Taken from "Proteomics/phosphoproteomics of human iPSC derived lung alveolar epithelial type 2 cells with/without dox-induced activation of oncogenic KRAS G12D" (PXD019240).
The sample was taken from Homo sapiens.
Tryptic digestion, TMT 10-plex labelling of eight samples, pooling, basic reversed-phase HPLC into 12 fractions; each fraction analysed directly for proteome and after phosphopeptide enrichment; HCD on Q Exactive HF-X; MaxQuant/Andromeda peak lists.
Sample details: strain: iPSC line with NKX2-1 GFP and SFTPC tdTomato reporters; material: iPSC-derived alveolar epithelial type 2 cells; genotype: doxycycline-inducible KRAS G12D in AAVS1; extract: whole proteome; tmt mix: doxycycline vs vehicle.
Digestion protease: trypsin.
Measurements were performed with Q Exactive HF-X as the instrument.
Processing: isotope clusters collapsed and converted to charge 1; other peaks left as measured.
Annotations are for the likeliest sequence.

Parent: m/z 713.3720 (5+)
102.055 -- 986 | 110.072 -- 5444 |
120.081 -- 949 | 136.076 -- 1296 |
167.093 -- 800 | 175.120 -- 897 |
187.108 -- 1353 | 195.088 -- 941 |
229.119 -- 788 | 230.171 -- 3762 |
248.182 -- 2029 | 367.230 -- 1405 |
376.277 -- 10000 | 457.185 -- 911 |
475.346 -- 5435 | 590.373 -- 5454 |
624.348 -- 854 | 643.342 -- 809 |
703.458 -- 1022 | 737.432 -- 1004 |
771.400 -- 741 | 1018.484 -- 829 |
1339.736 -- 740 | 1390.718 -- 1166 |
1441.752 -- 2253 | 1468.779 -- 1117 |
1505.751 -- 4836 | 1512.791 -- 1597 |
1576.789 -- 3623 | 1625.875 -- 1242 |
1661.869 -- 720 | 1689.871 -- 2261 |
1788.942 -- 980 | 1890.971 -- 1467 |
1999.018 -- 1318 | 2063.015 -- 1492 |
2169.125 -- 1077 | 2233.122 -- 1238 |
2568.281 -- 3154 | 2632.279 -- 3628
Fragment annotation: y1 = 376.277; y2 = 475.346; y3 = 590.373; y4 = 703.458; b1 = 367.230; b3 = 643.342; b4 = 771.400; b7 = 1390.718; b8 = 1505.751; b9 = 1576.789; b10 = 1689.871; b11 = 1788.942; b13 = 2063.015; b15 = 2233.122; b18 = 2632.279; b8-CH4SO = 1441.752; b9-CH4SO = 1512.791; b10-CH4SO = 1625.875; b13-CH4SO = 1999.018; b15-CH4SO = 2169.125; b18-CH4SO = 2568.281; a10 = 1661.869; GH-CO internal = 167.093; GH internal = 195.088; VE internal = 229.119; GHFD internal = 457.185; imm. E = 102.055; imm. H = 110.072; imm. F = 120.081; intact tag = 230.171
Candidate peptides:
1) (tmt)-HFEQM(ox)K(tmt)DDAIVC(cam)NIGHFDVEIDVK(tmt) - 99%
Molecular formula: C149[13C]12H251N36[15N]3O47S2 | Monoisotopic mass: 3561.8205 Da | Share of listed intensity explained: 86% | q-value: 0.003 | Observed mass: 3561.824 Da | Residues the ladder does not order: F2-E3, M5-D7, C12-N13, I14-G15, H16-D18, V19-E20